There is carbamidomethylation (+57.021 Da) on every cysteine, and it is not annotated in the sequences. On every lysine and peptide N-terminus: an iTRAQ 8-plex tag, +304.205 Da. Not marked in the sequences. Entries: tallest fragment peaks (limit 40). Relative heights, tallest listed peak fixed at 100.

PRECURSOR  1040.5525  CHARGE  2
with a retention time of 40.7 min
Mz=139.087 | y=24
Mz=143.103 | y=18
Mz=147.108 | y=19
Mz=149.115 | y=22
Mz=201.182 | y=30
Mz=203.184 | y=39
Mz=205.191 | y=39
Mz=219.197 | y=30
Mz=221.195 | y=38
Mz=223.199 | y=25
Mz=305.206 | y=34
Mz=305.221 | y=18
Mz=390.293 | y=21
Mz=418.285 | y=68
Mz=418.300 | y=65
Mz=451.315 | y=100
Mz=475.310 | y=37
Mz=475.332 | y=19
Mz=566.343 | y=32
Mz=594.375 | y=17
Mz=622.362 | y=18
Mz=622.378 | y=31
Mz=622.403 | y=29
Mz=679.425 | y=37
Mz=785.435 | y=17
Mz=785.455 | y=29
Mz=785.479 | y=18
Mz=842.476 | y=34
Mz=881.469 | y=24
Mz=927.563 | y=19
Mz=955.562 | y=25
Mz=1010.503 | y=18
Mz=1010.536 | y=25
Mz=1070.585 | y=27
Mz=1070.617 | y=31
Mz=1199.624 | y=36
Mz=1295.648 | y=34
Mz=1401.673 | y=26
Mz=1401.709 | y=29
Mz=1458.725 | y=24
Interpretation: LGFYGLDESDLDK [very strong]
PTMs: only the fixed ones; Calculated mass: 2079.0986 Da; Precursor mass error: -3.9 ppm; Intensity explained: 47%; Cleavages seen: 11 of 12; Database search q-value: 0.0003; Protein match: 2-oxoglutarate dehydrogenase complex component E1 (OGDH, A0ABI7XT75); Protein positions: 183-195; Measured neutral mass: 2079.090 Da; Order not shown by the fragments: S9-D10
Annotation: y1 = 451.315 | b1 = 418.300 | b2 = 475.310 | y3 = 679.425 | b8 = 1199.624 | b5 = 842.476 | y9 = 1295.648 | y2 = 566.343 | b3 = 622.378 | b4 = 785.455 | b7 = 1070.585 | b10 = 1401.673 | y6 = 1010.536 | b6 = 955.562 | y10 = 1458.725 | a6 = 927.563

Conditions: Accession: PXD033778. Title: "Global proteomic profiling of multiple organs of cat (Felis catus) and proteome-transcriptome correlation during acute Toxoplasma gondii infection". Sampled organism(s): Felis catus. The sample: time: 7 days post-infection. Protease used: trypsin. The data come from TripleTOF 5600.